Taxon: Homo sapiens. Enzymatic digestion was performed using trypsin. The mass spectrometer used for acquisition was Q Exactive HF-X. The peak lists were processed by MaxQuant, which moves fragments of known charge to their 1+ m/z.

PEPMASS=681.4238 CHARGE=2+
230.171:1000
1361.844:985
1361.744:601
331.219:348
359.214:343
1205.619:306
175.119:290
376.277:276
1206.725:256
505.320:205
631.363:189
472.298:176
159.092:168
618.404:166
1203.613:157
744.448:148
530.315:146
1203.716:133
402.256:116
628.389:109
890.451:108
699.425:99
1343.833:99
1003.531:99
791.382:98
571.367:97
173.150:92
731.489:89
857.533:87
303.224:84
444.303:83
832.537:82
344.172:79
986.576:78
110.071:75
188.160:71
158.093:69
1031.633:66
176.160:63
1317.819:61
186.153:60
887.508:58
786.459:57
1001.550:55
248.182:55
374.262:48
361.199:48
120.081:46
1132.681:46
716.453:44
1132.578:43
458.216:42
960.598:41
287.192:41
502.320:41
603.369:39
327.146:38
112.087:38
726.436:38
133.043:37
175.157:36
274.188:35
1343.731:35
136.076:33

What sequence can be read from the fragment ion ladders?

The 2+ precursor ion, m/z 681.4238, has neutral mass 1360.833 Da.

y series, read from the C-terminus, beginning at water plus a proton (19.018):
y1 376.277: +357.259 = K(+229.16)
y2 505.320: +129.043 = E
y3 618.404: +113.084 = L/I
y4 731.489: +113.085 = L/I
y5 832.537: +101.048 = T
y6 960.598: +128.061 = Q
y7 1031.633: +71.035 = A
End of the y ladder to MH+: 330.21 = T with the terminal +229.16

b ions read from the N-terminal end; the starting point is a proton (1.007):
b1 331.219: +330.212 = T with the terminal +229.16
b2 402.256: +71.037 = A
b3 530.315: +128.059 = Q
b4 631.363: +101.048 = T
b5 744.448: +113.085 = L/I
b6 857.533: +113.085 = L/I
b7 986.576: +129.043 = E
The gap from the last b ion to the whole peptide (MH+, less water) is 357.25, which corresponds to K(+229.16)

Record: peptide (+229.16)-TAQTILEK(+229.16), matched; mass 1360.833 Da, calculated. These steps cannot tell L from I.

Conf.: 99%
Peaks accounted for: 376.277 y1, 505.320 y2, 618.404 y3, 731.489 y4, 832.537 y5, 960.598 y6, 1031.633 y7, 331.219 b1, 402.256 b2, 530.315 b3, 631.363 b4, 744.448 b5, 857.533 b6, 986.576 b7, 726.436 b5-H2O, 303.224 a1, 374.262 a2, 502.320 a3, 603.369 a4, 716.453 a5, 1361.844 precursor, 230.171 tag ion